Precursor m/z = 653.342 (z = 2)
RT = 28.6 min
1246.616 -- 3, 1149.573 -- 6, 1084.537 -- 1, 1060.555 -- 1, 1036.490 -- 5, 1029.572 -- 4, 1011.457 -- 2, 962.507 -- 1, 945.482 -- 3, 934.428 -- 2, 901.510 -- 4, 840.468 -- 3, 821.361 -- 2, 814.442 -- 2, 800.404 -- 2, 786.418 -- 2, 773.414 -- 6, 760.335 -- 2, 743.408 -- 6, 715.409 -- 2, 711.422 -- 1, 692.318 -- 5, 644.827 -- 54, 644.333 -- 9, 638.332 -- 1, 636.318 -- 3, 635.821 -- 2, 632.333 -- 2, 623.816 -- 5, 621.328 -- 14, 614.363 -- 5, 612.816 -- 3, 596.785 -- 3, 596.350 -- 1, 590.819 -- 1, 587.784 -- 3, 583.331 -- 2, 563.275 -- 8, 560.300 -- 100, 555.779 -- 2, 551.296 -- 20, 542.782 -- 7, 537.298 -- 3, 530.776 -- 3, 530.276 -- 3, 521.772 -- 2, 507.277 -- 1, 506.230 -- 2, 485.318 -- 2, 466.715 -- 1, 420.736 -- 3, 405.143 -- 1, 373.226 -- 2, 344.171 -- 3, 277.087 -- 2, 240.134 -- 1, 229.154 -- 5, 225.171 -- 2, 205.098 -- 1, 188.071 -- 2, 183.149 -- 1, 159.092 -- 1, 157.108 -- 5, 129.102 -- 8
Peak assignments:
precursor-NH3^2+: 644.827
b9^2+: 551.296
precursor-H2O^2+: 644.333
y4: 563.275
b9-NH3^2+: 542.782
b6: 743.408
y9: 1149.573
y5: 692.318
b5: 614.363
y8: 1036.490
b8: 945.482
y2-NH3: 344.171
a6: 715.409
b4: 485.318
b7: 814.442
y6: 821.361
b5-H2O: 596.350
y1: 205.098
y7-NH3^2+: 466.715
Imm-W: 159.092
Call: RISKEEAMRW
How sure: firm, 99%
Elemental formula: C56H92N18O16S
Monoisotopic mass: 1304.6659 Da
Bond coverage: 8 of 9
Species: Homo sapiens
Neutral mass: 1304.669 Da
Cleavage: one end was not made by the enzyme

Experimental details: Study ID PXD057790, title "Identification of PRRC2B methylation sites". Source organism: Homo sapiens. Recorded for this sample: strain: HEK 293T; extract: chymotrypsin digest. Protease used: chymotrypsin. Spectra were acquired by HCD fragmentation; the instrument was Q Exactive.